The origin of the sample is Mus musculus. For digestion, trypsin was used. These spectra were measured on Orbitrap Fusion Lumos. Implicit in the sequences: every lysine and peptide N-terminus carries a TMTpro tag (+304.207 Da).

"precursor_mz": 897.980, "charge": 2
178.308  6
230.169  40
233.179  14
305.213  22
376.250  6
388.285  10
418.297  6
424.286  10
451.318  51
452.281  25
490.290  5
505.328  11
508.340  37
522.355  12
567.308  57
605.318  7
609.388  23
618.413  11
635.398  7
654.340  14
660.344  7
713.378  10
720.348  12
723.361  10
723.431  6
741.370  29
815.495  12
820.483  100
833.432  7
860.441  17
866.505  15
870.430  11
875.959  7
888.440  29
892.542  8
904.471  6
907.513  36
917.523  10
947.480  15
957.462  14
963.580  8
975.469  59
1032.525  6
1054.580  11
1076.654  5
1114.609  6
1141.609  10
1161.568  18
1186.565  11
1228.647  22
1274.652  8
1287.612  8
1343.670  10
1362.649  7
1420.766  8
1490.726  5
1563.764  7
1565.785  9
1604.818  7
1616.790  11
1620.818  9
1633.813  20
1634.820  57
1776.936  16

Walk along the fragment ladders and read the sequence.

In neutral form, the 2+ precursor at m/z 897.980 has a mass of 1793.945 Da.

y series read C-terminus first; origin at water plus a proton (19.018):
y1 451.318: +432.300 = K(+304.21)
y2 508.340: +57.022 = G
y3 609.388: +101.048 = T
y4 723.431: +114.043 = N
y5 820.483: +97.052 = P
y6 907.513: +87.030 = S
y7 1054.580: +147.067 = F
y8 1141.609: +87.029 = S
y9 1228.647: +87.038 = S
y10 1343.670: +115.023 = D
Delta mass, final y ion to intact peptide (MH+): 451.28 = F with the terminal +304.21

b ions: N-terminus first, starting mass one proton (1.007):
b1 452.281: +451.274 = F with the terminal +304.21
b2 567.308: +115.027 = D
b3 654.340: +87.032 = S
b4 741.370: +87.030 = S
b5 888.440: +147.070 = F
b6 975.469: +87.029 = S
b8 1186.565: +211.096 = a gap (could be N + P, in either order)
b9 1287.612: +101.047 = T
What remains between the final b ion and the whole peptide (MH+, less water)? 489.33 = a gap (could be G + K(+304.21), in either order)

Match: FDSSFSPNTGK, calculated mass 1793.945 Da.

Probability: 0.99
Assigned peaks:
305.213	intact tag
424.286	a(1)
451.318	y(1)
452.281	b(1)
508.340	y(2)
567.308	b(2)
609.388	y(3)
654.340	b(3)
713.378	a(4)
723.361	b(4)-H2O
723.431	y(4)
741.370	b(4)
820.483	y(5)
860.441	a(5)
870.430	b(5)-H2O
888.440	b(5)
907.513	y(6)
947.480	a(6)
957.462	b(6)-H2O
975.469	b(6)
1054.580	y(7)
1141.609	y(8)
1186.565	b(8)
1228.647	y(9)
1287.612	b(9)
1343.670	y(10)